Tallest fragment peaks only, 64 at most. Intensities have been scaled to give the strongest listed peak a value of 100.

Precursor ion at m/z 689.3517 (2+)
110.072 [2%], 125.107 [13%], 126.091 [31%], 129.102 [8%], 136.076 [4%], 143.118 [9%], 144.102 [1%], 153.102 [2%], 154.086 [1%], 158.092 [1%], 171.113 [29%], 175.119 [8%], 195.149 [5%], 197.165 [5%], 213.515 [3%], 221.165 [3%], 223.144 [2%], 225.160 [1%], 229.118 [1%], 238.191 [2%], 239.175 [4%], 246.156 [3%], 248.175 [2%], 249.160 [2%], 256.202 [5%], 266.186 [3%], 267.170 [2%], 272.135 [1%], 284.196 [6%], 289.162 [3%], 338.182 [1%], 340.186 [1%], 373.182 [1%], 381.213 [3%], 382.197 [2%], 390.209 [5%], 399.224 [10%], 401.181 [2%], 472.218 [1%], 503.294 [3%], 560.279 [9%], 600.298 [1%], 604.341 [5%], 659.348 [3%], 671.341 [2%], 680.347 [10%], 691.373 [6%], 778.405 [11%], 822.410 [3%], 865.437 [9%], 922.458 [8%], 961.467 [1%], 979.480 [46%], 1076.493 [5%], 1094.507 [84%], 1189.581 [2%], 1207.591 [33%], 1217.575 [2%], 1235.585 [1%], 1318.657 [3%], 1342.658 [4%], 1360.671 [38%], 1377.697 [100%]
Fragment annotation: 175.12 [y1], 289.16 [y2], 390.21 [y3], 503.29 [y4], 604.34 [y5], 691.37 [y6], 778.41 [y7], 865.44 [y8], 922.46 [y9], 979.48 [y10], 1094.51 [y11], 1207.59 [y12], 171.11 [b1], 284.20 [b2], 399.22 [b3], 600.30 [b6], 158.09 [y1-NH3], 272.14 [y2-NH3], 373.18 [y3-NH3], 961.47 [y10-H2O], 1076.49 [y11-H2O], 1189.58 [y12-H2O], 266.19 [b2-H2O], 267.17 [b2-NH3], 381.21 [b3-H2O], 382.20 [b3-NH3], 143.12 [a1], 256.20 [a2], 680.35 [parent-H2O²⁺], 1377.70 [parent], 229.12 [int LD]
Peptide matches: {"[Acetyl]-KLDGGSSSTLTNR": "90%"}
Modifications: acetylation on the N-terminus; Elemental formula: C55H96N18O23; Mass error: -0.5 ppm; Backbone bonds with an ion: 12 of 12; Protein: Peptide-N4-(N-acetyl-beta- glucosaminyl)asparagine amidase A-like (LOC104220039, A0A1U7W3D8); Residues the ladder does not order: none

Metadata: This one is from Nicotiana benthamiana. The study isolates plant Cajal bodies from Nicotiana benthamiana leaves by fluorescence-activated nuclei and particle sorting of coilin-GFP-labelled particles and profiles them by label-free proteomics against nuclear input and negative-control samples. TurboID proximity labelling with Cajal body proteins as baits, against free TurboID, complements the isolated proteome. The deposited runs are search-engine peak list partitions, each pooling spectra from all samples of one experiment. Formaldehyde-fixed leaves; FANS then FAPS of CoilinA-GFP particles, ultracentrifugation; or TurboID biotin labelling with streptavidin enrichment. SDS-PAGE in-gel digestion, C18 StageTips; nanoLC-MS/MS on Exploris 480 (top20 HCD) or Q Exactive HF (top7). Recorded for this sample: material: leaf; extract: streptavidin-enriched biotinylated proteins; treatment: biotin labelling; method: Q Exactive HF, top7; pooled peak list. Proteins were digested with trypsin. Peaks come from MaxQuant's processed lists, in which most multiply charged fragments are given as 1+.